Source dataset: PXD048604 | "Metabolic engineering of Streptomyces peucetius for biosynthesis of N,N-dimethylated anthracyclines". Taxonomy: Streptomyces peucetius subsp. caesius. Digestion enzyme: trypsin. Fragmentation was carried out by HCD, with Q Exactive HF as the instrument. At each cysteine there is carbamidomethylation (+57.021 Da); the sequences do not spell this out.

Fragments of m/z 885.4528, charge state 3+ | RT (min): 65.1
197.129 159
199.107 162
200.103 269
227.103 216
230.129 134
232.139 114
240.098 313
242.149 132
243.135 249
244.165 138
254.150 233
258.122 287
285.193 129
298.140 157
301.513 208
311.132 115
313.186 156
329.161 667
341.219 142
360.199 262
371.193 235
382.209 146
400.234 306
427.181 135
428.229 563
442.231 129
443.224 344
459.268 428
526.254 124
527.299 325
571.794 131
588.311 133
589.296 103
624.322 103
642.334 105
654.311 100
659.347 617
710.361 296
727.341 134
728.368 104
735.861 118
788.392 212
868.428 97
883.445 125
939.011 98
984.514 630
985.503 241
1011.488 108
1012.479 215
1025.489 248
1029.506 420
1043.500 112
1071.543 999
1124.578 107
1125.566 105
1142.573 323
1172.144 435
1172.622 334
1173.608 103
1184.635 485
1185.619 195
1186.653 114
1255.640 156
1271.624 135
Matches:
1) WAAVVNSTAELEQALSVPEAEVGAGR: confident, 99%
Monoisotopic mass: 2653.3348 Da | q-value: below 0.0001 | Observed mass: 2653.337 Da | Order not fixed by the main ion series: W1-A2, N6-S7, T8-E10, Q13-A14, G23-A24, G25-R26
Identified fragments:
  197.129 VP internal
  199.107 PE-CO internal
  200.103 QA internal
  227.103 PE internal
  230.129 a2
  232.139 y2
  242.149 AAV internal
  243.135 EL internal
  258.122 b2
  298.140 PEA internal
  313.186 VVN internal
  329.161 b3
  341.219 AAVV internal
  360.199 y4
  371.193 LEQ internal
  400.234 a4
  427.181 PEAE internal
  428.229 b4
  442.231 LEQA internal
  443.224 y9 2+
  459.268 y5
  526.254 PEAEV internal
  527.299 b5
  588.311 y6
  624.322 b6-NH3
  659.347 y7
  710.361 b7-H2O
  728.368 b7
  788.392 y8
  868.428 y9-NH3
  883.445 b9-NH3
  984.514 y10
  1011.488 b10-H2O
  1012.479 b10-NH3
  1029.506 b10
  1071.543 y11
  1124.578 b11-H2O
  1125.566 b11-NH3
  1142.573 b11
  1184.635 y12
  1271.624 b12